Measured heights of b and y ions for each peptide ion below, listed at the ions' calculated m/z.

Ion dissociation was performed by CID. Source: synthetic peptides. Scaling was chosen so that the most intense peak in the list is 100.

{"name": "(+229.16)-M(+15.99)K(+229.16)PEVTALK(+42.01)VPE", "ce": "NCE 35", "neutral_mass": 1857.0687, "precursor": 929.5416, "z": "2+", "Mz": [616.360, 672.902, 757.954, 807.489, 856.015, 898.524, 1231.712, 1344.796, 1613.970], "y": [2, 2, 54, 100, 1, 2, 1, 1, 2], "assignment": ["b7++", "b8++", "b9++", "b10++", "b11++", "y8+", "b7+", "b8+", "b10+"]}

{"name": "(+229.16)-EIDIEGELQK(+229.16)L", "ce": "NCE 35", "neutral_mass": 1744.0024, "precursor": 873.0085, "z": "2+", "Mz": [430.276, 458.787, 472.297, 489.360, 587.324, 617.418, 700.408, 730.502, 807.461, 829.450, 859.545, 886.472, 916.567, 1015.515, 1045.609, 1128.599, 1158.693, 1256.657, 1273.720], "y": [5, 5, 23, 15, 24, 6, 58, 19, 100, 56, 11, 10, 21, 15, 39, 6, 2, 10, 11], "assignment": ["y5++", "y6++", "b2+", "y2+", "b3+", "y3+", "b4+", "y4+", "b10++", "b5+", "y5+", "b6+", "y6+", "b7+", "y7+", "b8+", "y8+", "b9+", "y9+"]}

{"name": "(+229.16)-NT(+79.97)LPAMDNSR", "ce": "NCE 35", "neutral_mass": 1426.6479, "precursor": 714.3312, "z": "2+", "Mz": [262.151, 344.213, 376.194, 491.221, 525.227, 542.728, 622.261, 638.311, 693.298, 790.351, 806.401, 903.435, 937.442, 1052.469, 1253.543], "y": [1, 7, 25, 3, 17, 1, 3, 5, 4, 62, 3, 100, 3, 13, 1], "assignment": ["y2+", "b1+", "y3+", "y4+", "b2+", "y9++", "y5+", "b3+", "y6+", "y7+", "b5+", "y8+", "b6+", "b7+", "b9+"]}

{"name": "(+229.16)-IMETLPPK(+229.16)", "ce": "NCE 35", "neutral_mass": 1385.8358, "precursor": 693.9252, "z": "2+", "Mz": [343.254, 376.276, 473.328, 474.295, 570.381, 603.337, 683.465, 704.385, 784.513, 817.469, 913.556, 914.522, 1044.596], "y": [14, 43, 14, 13, 100, 23, 8, 27, 11, 68, 7, 6, 13], "assignment": ["b1+", "y1+", "y2+", "b2+", "y3+", "b3+", "y4+", "b4+", "y5+", "b5+", "y6+", "b6+", "y7+"]}

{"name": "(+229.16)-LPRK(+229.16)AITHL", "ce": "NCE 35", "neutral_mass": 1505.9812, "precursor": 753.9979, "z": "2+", "Mz": [269.161, 343.254, 370.208, 477.337, 483.293, 512.855, 534.348, 554.330, 569.397, 582.874, 596.408, 619.921, 688.451, 911.588, 953.666, 1024.703, 1067.689, 1137.787, 1164.741, 1238.835], "y": [8, 21, 7, 2, 2, 13, 1, 6, 28, 30, 6, 29, 100, 9, 4, 5, 1, 19, 41, 16], "assignment": ["y2+", "b1+", "y3+", "b4++", "y4+", "b5++", "y7++", "y5+", "b6++", "y8++", "b3+", "b7++", "b8++", "y6+", "b4+", "b5+", "y7+", "b6+", "y8+", "b7+"]}

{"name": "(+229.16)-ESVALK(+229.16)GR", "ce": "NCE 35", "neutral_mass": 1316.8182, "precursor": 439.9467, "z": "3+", "Mz": [175.119, 232.140, 295.203, 351.745, 359.213, 387.263, 446.245, 480.314, 543.850, 545.313, 572.361, 589.398, 616.350, 702.482, 729.434, 773.519], "y": [15, 4, 4, 9, 13, 8, 13, 100, 82, 62, 80, 7, 31, 1, 5, 2], "assignment": ["y1+", "y2+", "y3++", "y4++", "b1+", "y5++", "b2+", "y7++", "b6++", "b3+", "b7++", "y3+", "b4+", "y4+", "b5+", "y5+"]}

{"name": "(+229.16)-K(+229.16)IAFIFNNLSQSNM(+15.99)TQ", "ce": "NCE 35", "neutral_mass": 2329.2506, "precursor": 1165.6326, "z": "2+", "Mz": [509.202, 587.428, 596.234, 700.512, 703.932, 724.293, 760.474, 771.549, 803.990, 811.325, 868.019, 911.535, 918.618, 924.409, 968.556, 1031.702, 1038.452, 1042.074, 1092.598, 1178.770, 1292.813, 1299.563, 1406.856, 1412.647, 1519.940, 1559.716, 1606.972, 1630.753, 1735.031, 1743.837, 1822.063, 1936.106], "y": [4, 21, 5, 19, 10, 6, 16, 22, 11, 15, 21, 23, 34, 6, 38, 57, 10, 46, 100, 16, 16, 7, 18, 5, 47, 3, 20, 2, 18, 3, 8, 4], "assignment": ["y4+", "b1+", "y5+", "b2+", "b8++", "y6+", "b9++", "b3+", "b10++", "y7+", "b11++", "b12++", "b4+", "y8+", "b13++", "b5+", "y9+", "b14++", "b15++", "b6+", "b7+", "y11+", "b8+", "y12+", "b9+", "y13+", "b10+", "y14+", "b11+", "y15+", "b12+", "b13+"]}

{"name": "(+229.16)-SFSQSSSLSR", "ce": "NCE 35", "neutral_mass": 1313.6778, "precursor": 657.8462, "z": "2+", "Mz": [262.151, 317.202, 375.235, 426.215, 462.267, 464.271, 549.299, 551.303, 636.331, 679.361, 764.390, 766.393, 851.422, 853.425, 940.457, 998.490, 1053.541, 1140.573], "y": [10, 46, 16, 4, 22, 45, 34, 44, 65, 74, 27, 48, 85, 55, 91, 100, 60, 91], "assignment": ["y2+", "b1+", "y3+", "y8++", "y4+", "b2+", "y5+", "b3+", "y6+", "b4+", "y7+", "b5+", "y8+", "b6+", "b7+", "y9+", "b8+", "b9+"]}

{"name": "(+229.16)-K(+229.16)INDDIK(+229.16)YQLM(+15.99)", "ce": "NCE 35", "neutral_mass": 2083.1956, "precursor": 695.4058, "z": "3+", "Mz": [465.295, 522.808, 579.350, 757.979, 839.511, 903.540, 960.082, 1040.601, 1155.628], "y": [100, 78, 11, 33, 33, 56, 22, 11, 11], "assignment": ["b4++", "b5++", "b6++", "b7++", "b8++", "b9++", "b10++", "y6+", "y7+"]}

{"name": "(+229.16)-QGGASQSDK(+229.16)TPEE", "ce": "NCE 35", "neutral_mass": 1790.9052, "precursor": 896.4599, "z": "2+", "Mz": [358.229, 374.156, 472.272, 475.203, 543.309, 630.341, 659.362, 660.828, 689.338, 709.886, 758.399, 822.933, 832.461, 845.431, 947.488, 960.458, 1034.520, 1162.579, 1249.611, 1317.716, 1320.648, 1377.670, 1418.764, 1434.691], "y": [10, 3, 12, 1, 7, 2, 36, 7, 11, 100, 13, 79, 98, 8, 5, 73, 8, 1, 5, 1, 4, 2, 4, 10], "assignment": ["b1+", "y3+", "b3+", "y4+", "b4+", "b5+", "b9++", "y10++", "y11++", "b10++", "b6+", "b12++", "y5+", "b7+", "y6+", "b8+", "y7+", "y8+", "y9+", "b9+", "y10+", "y11+", "b10+", "y12+"]}